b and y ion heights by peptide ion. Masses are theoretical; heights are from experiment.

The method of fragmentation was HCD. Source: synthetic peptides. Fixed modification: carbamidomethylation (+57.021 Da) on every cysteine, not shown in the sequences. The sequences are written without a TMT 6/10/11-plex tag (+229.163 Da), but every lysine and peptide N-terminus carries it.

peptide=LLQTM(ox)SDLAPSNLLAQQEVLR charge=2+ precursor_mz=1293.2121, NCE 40
175.119 = 25 y_1
288.203 = 6 y_2
343.254 = 100 b_1
387.271 = 17 y_3
456.338 = 85 b_2
516.314 = 6 y_4
584.397 = 60 b_3
644.373 = 10 y_5
685.445 = 30 b_4
772.431 = 9 y_6
832.480 = 3 b_5
843.468 = 19 y_7
919.512 = 2 b_6
956.552 = 12 y_8
1034.539 = 14 b_7
1069.636 = 10 y_9
1147.623 = 8 b_8
1183.679 = 9 y_10
1218.660 = 13 b_9
1270.711 = 5 y_11
1367.764 = 82 y_12
1438.801 = 32 y_13
1551.885 = 62 y_14
1666.912 = 12 y_15
1753.944 = 17 y_16

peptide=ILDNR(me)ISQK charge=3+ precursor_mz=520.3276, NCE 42
343.254 = 36 b_1
376.276 = 30 y_1
428.266 = 5 b_5^2
456.338 = 19 b_2
494.809 = 100 y_6^2
504.334 = 15 y_2
552.322 = 4 y_7^2
571.365 = 86 b_3
591.366 = 52 y_3
592.353 = 15 b_8^2
608.864 = 10 y_8^2
685.408 = 17 b_4
704.450 = 23 y_4

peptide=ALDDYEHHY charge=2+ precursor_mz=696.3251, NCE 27
301.207 = 3 b_1
319.140 = 61 y_2
414.291 = 2 b_2
456.199 = 16 y_3
529.318 = 15 b_3
537.259 = 35 b_7^2
585.242 = 2 y_4
605.788 = 61 b_8^2
644.345 = 29 b_4
748.305 = 12 y_5
807.409 = 11 b_5
863.332 = 6 y_6
936.451 = 70 b_6
978.359 = 1 y_7
1073.510 = 100 b_7

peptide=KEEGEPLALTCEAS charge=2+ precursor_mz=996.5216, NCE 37
106.050 = 2 y_1
177.087 = 1 y_2
466.160 = 2 y_4
587.428 = 9 b_1
621.361 = 87 b_7^2
656.879 = 100 b_8^2
713.421 = 22 b_9^2
716.471 = 7 b_2
763.945 = 6 b_10^2
843.960 = 1 b_11^2
845.513 = 8 b_3
902.535 = 6 b_4
908.482 = 2 b_12^2
1031.577 = 32 b_5
1128.630 = 5 b_6
1241.714 = 9 b_7
1312.751 = 9 b_8
1425.835 = 2 b_9

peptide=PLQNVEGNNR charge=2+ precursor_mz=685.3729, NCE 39
175.119 = 99 y_1
289.162 = 12 y_2
327.223 = 6 b_1
403.205 = 4 y_3
440.307 = 52 b_2
460.226 = 100 y_4
568.366 = 53 b_3
589.269 = 18 y_5
682.409 = 81 b_4
688.337 = 17 y_6
781.477 = 39 b_5
802.380 = 30 y_7
910.520 = 46 b_6
930.439 = 29 y_8
967.541 = 12 b_7
1043.523 = 16 y_9
1081.584 = 8 b_8

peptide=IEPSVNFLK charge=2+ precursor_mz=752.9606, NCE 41
343.254 = 73 b_1
376.276 = 71 y_1
472.297 = 100 b_2
489.360 = 33 y_2
569.350 = 6 b_3
636.428 = 24 y_3
656.382 = 19 b_4
750.471 = 34 y_4
755.450 = 15 b_5
849.540 = 10 y_5
869.493 = 29 b_6
936.572 = 9 y_6
1016.561 = 18 b_7
1033.624 = 53 y_7
1129.646 = 7 b_8
1162.667 = 17 y_8

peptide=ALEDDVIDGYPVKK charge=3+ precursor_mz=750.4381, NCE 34
301.207 = 17 b_1
367.270 = 6 y_2^2
376.276 = 16 y_1
414.291 = 11 b_2
465.331 = 83 y_4^2
543.334 = 10 b_3
546.863 = 9 y_5^2
575.373 = 100 y_6^2
632.887 = 9 y_7^2
658.361 = 18 b_4
689.429 = 8 y_8^2
733.534 = 10 y_2
738.963 = 13 y_9^2
773.388 = 48 b_5
796.477 = 9 y_10^2
832.602 = 4 y_3
853.990 = 5 y_11^2
872.456 = 32 b_6
918.511 = 5 y_12^2
929.655 = 37 y_4
937.519 = 4 b_13^2
975.053 = 5 y_13^2
985.540 = 8 b_7
1092.718 = 1 y_5
1100.567 = 26 b_8
1149.740 = 8 y_6
1157.589 = 13 b_9
1264.767 = 5 y_7
1320.652 = 6 b_10
1377.851 = 2 y_8

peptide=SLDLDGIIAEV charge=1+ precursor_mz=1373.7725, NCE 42
317.202 = 46 b_1
430.286 = 17 b_2
545.313 = 100 b_3
658.397 = 10 b_4
773.424 = 56 b_5
830.446 = 45 b_6
943.530 = 6 b_7

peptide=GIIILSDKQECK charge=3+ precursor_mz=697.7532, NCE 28
287.192 = 3 b_1
376.276 = 8 y_1
400.276 = 12 b_2
513.360 = 12 b_3
536.306 = 8 y_2
575.836 = 100 y_5^2
626.444 = 9 b_4
649.926 = 8 b_8^2
665.349 = 5 y_3
676.866 = 17 y_7^2
713.955 = 8 b_9^2
733.408 = 14 y_8^2
739.528 = 7 b_5
778.477 = 11 b_10^2
789.950 = 17 y_9^2
846.492 = 17 y_10^2
941.587 = 20 b_7

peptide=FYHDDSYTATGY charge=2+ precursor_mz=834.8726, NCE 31
182.081 = 24 y_1
239.103 = 16 y_2
340.150 = 12 y_3
377.239 = 8 b_1
497.727 = 100 b_6^2
540.302 = 24 b_2
579.259 = 24 b_7^2
629.783 = 27 b_8^2
665.301 = 22 b_9^2
677.361 = 22 b_3
715.825 = 4 b_10^2
792.388 = 27 b_4
907.415 = 41 b_5
994.447 = 31 b_6
1157.510 = 22 b_7
1258.558 = 12 b_8
1329.595 = 8 b_9

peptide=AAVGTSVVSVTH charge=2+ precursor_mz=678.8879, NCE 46
156.077 = 100 y_1
257.124 = 25 y_2
301.207 = 30 b_1
356.193 = 2 y_3
372.244 = 55 b_2
443.225 = 2 y_4
471.313 = 42 b_3
528.334 = 35 b_4
629.382 = 41 b_5
716.414 = 86 b_6
815.482 = 29 b_7
914.551 = 9 b_8
1001.583 = 4 b_9

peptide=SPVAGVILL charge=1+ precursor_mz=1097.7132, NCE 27
317.202 = 20 b_1
513.323 = 27 b_3
584.361 = 35 b_4
641.382 = 23 b_5
740.450 = 90 b_6
781.518 = 22 y_8
853.534 = 100 b_7
966.619 = 80 b_8

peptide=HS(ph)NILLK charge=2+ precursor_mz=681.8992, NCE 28
367.229 = 81 b_1
376.276 = 100 y_1
489.360 = 49 y_2
534.227 = 17 b_2
602.444 = 68 y_3
648.270 = 6 b_3
715.528 = 21 y_4
761.354 = 21 b_4
829.571 = 72 y_5
874.439 = 16 b_5
987.523 = 22 b_6